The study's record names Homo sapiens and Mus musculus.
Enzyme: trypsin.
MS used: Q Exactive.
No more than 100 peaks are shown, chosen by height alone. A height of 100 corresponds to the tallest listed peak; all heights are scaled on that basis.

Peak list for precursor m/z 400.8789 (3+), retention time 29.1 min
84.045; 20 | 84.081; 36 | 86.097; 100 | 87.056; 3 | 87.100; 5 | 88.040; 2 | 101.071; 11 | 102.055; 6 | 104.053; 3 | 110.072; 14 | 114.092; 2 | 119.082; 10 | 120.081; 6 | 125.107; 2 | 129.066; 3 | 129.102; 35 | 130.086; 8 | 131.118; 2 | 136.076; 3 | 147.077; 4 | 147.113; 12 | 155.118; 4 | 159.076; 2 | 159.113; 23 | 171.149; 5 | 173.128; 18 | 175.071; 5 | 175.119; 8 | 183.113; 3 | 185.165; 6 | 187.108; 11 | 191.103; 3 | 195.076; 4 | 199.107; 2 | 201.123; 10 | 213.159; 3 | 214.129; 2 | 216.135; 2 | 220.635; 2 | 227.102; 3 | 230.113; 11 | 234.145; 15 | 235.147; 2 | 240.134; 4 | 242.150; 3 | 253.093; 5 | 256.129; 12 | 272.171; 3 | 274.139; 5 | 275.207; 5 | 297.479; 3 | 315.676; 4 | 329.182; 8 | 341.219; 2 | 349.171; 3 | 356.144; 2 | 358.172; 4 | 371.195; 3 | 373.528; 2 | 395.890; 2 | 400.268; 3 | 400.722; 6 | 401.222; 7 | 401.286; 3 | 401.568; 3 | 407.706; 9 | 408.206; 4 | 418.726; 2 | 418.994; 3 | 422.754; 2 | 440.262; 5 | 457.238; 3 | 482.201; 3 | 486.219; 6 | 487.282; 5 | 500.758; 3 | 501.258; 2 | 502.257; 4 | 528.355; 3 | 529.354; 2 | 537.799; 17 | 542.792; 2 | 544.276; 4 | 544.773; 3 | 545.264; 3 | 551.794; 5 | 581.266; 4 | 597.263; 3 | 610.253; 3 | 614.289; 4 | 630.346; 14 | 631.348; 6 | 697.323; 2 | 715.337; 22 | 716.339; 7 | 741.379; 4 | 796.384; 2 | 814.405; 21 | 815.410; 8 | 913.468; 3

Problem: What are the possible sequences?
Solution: LSSVVTQHDSK (firm, 99%)

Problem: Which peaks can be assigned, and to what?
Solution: imm Q-NH3 (84.045), imm K-NH3 (84.081), imm L/I (86.097), imm L/I iso1 (87.100), imm D (88.040), imm Q (101.071), imm H (110.072), y1-H2O (129.102), y1-NH3 (130.086), y1 (147.113), a2 (173.128), b2-H2O (183.113), b2 (201.123), y2-H2O (216.135), y2 (234.145), y2 iso1 (235.147), internal-SSV-H2O (256.129), internal-SSV (274.139), internal-VTQ (329.182), y3 (349.171), y6 2+ (358.172), y7 2+ (407.706), y7 2+ iso1 (408.206), y8 2+ (457.238), internal-TQHD (482.201), y9 2+ (500.758), y9 2+ iso1 (501.258), y10 2+ (544.276), y10 2+ iso1 (544.773), y5-NH3 (597.263), y5 (614.289), y6-H2O (697.323), y6 (715.337), y6 iso1 (716.339), y7 (814.405), y7 iso1 (815.410), y8 (913.468)

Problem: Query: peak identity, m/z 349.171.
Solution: That peak, m/z 349.171, is y3: the last 3 residues (DSK), charge 1+.

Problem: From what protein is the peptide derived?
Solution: Tyrosine--tRNA ligase, cytoplasmic (YARS1, P54577, Homo sapiens), residues 136 to 146.

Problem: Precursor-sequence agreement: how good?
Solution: +0.2 ppm, based on a calculated m/z of 400.8788.

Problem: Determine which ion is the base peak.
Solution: That peak, m/z 86.097, is imm L/I: the immonium ion of leucine or isoleucine.